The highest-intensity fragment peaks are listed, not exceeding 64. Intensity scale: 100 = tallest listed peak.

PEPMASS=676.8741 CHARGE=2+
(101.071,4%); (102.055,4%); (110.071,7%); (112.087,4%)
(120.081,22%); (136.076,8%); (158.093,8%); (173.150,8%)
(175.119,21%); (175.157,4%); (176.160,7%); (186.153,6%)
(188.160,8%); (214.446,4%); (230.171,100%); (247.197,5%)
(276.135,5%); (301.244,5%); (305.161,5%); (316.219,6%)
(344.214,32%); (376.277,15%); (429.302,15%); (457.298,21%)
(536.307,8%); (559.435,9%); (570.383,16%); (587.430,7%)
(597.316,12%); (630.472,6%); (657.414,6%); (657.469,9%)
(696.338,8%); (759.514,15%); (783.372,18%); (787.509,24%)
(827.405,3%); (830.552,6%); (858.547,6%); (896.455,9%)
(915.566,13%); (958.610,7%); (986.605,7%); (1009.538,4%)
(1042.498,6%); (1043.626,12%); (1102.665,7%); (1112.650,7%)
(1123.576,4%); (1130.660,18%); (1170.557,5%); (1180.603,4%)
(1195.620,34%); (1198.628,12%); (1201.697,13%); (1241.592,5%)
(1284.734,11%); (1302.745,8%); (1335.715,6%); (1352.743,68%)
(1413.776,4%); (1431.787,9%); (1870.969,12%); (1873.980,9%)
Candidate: [TMT6plex]-NLLSC[Carbamidomethyl]C[Carbamidomethyl]K[TMT6plex] (more likely than not, 80%); or [TMT6plex]-NILSC[Carbamidomethyl]C[Carbamidomethyl]K[TMT6plex] (less likely, 15%)
Explained peaks under the best match:
376.277 y1
536.307 y2
696.338 y3
783.372 y4
896.455 y5
1009.538 y6
344.214 b1
457.298 b2
570.383 b3
657.414 b4
316.219 a1
429.302 a2
1352.743 precursor
230.171 cleaved tag

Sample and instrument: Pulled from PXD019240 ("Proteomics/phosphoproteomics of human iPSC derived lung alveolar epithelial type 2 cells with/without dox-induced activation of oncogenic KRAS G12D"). The sample comes from Homo sapiens. Experimental condition: strain: iPSC line with NKX2-1 GFP and SFTPC tdTomato reporters; material: iPSC-derived alveolar epithelial type 2 cells; genotype: doxycycline-inducible KRAS G12D in AAVS1; extract: whole proteome; tmt mix: doxycycline vs vehicle. Cleavage enzyme: trypsin. Mass spectrometer: Q Exactive HF-X. Where isotope peaks gave a fragment's charge, it was converted to its singly charged m/z.